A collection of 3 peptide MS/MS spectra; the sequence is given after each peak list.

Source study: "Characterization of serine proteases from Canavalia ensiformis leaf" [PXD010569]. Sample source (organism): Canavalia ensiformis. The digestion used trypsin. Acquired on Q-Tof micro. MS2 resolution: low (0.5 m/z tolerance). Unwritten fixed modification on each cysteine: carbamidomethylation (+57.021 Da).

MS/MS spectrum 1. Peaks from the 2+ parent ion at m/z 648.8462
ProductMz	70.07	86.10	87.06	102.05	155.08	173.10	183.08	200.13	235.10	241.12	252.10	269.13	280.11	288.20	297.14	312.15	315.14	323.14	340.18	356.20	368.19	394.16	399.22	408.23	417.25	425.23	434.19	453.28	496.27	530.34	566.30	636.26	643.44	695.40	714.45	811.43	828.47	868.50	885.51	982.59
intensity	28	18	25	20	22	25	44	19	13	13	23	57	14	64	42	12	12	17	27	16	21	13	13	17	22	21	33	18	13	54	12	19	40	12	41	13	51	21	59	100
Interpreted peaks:
mz,ion
288.20,y(2)
417.25,y(3)
530.34,y(4)
643.44,y(5)
714.45,y(6)
828.47,y(7)
885.51,y(8)
982.59,y(9)
315.14,b(3)
399.22,y(3)-H2O
811.43,y(7)-NH3
868.50,y(8)-NH3
183.08,b(2)-H2O
297.14,b(3)-H2O
394.16,b(4)-H2O
566.30,b(6)-NH3
636.26,b(7)-H2O
102.05,a(1)
173.10,a(2)
70.07,Imm-P
86.10,Imm-L/I
Ranking:
* EANPGNALLELR (0.99)
Mods: none
Calculated monoisotopic mass: 1295.6834 Da
Bonds covered: 8 of 11

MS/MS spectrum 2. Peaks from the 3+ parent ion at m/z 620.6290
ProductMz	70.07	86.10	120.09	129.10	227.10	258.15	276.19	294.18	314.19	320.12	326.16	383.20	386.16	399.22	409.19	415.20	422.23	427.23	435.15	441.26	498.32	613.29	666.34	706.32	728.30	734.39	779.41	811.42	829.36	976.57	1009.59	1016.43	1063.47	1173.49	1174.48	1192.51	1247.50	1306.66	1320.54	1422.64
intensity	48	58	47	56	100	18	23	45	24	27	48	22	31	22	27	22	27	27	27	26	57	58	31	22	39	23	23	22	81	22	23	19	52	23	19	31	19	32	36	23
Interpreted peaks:
mz,ion
294.18,y(2)
441.26,y(3)
498.32,y(4)
613.29,y(5)
728.30,y(6)
829.36,y(7)
415.20,y(7)(2+)
976.57,y(8)
1063.47,y(9)
1192.51,y(10)
1320.54,y(11)
399.22,b(7)(2+)
1247.50,b(11)
129.10,y(1)-H2O
276.19,y(2)-H2O
811.42,y(7)-H2O
422.23,b(4)-NH3
779.41,b(7)-H2O
435.15,y(11)-H2O(3+) or y(11)-NH3(3+)
70.07,Imm-P
86.10,Imm-L/I
120.09,Imm-F
Ranking:
* LPEVTKESFTDDGFFK (0.99)
Mods: none
Calculated monoisotopic mass: 1858.8989 Da
Bonds covered: 10 of 15

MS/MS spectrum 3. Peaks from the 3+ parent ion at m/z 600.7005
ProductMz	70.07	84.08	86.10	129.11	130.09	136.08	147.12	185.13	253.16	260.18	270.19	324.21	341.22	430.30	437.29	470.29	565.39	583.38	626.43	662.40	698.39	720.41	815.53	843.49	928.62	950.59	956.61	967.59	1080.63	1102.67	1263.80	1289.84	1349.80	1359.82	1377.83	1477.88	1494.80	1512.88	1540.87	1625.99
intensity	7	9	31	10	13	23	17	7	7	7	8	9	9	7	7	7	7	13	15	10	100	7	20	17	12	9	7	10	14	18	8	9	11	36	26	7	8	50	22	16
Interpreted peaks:
mz,ion
147.12,y(1)
260.18,y(2)
720.41,y(6)
1102.67,y(9)
185.13,b(2)
341.22,b(3)
583.38,b(5)
698.39,b(6)
967.59,b(8)
1080.63,b(9)
1377.83,b(12)
1540.87,b(13)
129.11,y(1)-H2O
130.09,y(1)-NH3
815.53,y(7)-H2O
324.21,b(3)-NH3
437.29,b(4)-NH3
565.39,b(5)-H2O
950.59,b(8)-NH3
1359.82,b(12)-H2O
1349.80,a(12)
1512.88,a(13)
1625.99,a(14)
70.07,Imm-P
86.10,Imm-L/I
136.08,Imm-Y
Ranking:
* ALRLEDLRIPISYIK (0.98)
Mods: none
Calculated monoisotopic mass: 1799.0669 Da
Bonds covered: 9 of 14